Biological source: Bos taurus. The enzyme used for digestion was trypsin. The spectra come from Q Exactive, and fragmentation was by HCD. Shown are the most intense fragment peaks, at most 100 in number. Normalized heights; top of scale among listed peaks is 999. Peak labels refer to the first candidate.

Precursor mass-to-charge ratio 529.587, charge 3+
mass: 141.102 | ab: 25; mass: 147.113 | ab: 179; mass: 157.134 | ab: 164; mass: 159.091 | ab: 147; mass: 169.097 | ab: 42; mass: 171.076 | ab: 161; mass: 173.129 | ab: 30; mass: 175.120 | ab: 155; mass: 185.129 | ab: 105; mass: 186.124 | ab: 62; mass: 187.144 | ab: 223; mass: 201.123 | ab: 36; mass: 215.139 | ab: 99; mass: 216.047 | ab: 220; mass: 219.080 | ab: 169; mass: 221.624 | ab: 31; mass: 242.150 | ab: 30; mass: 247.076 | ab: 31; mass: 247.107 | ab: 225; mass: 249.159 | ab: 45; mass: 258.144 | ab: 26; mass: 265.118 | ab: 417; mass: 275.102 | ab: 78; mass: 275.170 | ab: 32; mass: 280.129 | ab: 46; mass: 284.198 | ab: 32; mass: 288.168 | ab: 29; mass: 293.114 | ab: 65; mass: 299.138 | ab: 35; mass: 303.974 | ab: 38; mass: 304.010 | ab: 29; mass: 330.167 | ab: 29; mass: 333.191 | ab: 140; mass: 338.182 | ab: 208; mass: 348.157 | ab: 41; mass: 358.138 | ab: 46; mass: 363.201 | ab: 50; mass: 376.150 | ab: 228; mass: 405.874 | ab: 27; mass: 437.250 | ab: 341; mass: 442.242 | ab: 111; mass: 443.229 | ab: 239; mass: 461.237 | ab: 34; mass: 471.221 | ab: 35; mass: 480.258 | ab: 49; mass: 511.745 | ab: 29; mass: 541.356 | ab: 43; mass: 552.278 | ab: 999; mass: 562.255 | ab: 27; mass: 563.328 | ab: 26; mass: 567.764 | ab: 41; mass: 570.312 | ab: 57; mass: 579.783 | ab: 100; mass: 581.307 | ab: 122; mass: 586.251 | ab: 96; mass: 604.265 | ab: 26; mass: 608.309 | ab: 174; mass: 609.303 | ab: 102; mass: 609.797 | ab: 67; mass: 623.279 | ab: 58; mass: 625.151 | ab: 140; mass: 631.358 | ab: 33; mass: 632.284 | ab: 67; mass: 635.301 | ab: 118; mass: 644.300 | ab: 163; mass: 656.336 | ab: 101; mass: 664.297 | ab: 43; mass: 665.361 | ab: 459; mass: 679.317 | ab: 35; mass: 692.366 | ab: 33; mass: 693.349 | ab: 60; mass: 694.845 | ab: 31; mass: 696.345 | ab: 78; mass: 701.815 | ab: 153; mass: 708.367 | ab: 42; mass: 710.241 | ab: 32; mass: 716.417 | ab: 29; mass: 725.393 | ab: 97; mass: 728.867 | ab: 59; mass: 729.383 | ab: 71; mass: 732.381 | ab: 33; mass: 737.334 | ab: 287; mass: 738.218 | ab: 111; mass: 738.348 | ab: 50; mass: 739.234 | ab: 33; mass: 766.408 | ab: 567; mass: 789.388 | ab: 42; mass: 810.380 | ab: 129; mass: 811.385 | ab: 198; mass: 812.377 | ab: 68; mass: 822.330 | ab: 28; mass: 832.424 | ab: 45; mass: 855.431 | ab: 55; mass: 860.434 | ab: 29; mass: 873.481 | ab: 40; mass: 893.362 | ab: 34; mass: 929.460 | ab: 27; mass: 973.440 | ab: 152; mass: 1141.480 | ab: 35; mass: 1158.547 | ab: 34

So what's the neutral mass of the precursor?
1585.739 Da. Working: subtract the proton mass 1.00728 from the m/z, then multiply by 3.

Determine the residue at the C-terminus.
The residue is lysine (K).

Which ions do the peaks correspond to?
y1+ +K = 147.113, y2+ +W = 333.191, y3+ +F = 480.258, y4+ +T = 581.307, y6+ +ND = 810.380, y7+ +Y = 973.440, y8+ +K[Carbamidomethyl] = 1158.547, y8++ = 579.783, y9++ +E = 644.300, y10++ +D = 701.815, y11++ +A = 737.334, b2+ +IA = 185.129, y5-NH3+ = 679.317, y9-H2O++ = 635.301, a2+ = 157.134, imm(W) = 159.091

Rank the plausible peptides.
IADEK[Carbamidomethyl]YNDTFWK
Match confidence: high, 90%

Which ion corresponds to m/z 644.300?
Ion y9++ is the peak at m/z 644.300: the last 9 residues (EKYNDTFWK), charge 2+.

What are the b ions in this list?
b2.